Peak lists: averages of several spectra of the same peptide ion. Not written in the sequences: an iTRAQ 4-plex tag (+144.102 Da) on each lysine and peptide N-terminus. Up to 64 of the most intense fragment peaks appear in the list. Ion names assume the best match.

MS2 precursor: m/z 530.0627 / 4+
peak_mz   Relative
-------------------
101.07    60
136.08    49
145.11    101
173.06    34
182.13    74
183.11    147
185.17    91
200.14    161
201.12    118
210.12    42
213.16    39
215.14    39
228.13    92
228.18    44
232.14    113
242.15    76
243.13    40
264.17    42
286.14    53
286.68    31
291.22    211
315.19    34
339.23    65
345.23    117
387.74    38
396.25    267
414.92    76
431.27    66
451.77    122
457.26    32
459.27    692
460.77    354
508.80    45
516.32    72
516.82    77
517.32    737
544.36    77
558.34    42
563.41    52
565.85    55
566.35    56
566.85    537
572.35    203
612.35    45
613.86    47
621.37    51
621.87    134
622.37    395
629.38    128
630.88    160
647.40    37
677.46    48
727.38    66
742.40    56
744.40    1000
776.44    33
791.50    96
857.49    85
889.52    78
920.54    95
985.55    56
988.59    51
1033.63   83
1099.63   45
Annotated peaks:
744.40  b6
517.32  y6^2+
459.27  b3
566.85  y7^2+
622.37  y8-NH3^2+
460.77  y5^2+
396.25  y4^2+
291.22  y1
572.35  b4
200.14  int(LN-CO)
630.88  y8^2+
621.87  y8-H2O^2+
629.38  b5
451.77  y5-H2O^2+
345.23  b2
232.14  b1
145.11  tag ion
791.50  y4
920.54  y5
228.13  int(LN)
185.17  int(VL-CO)
857.49  b7
1033.63  y6
544.36  a4
242.15  int(IQ)
727.38  b6-NH3
431.27  a3
339.23  y3^2+
101.07  imm Q
985.55  b8
286.14  int(LGD)
563.41  y2
677.46  y3
508.80  y6-NH3^2+
612.35  b5-NH3
558.34  y7-NH3^2+
243.13  int(LE)
213.16  int(VL)
215.14  int(LE-CO)
387.74  y4-NH3^2+
173.06  int(GD)
Possible identities: {"SLNLGDIQVLENNKK": 0.99}
Modifications: only the fixed ones | Calculated monoisotopic mass: 2116.2217 Da | Order not shown by the fragments: none

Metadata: The sample was obtained from Plasmodium falciparum. Fragmentation technique: HCD.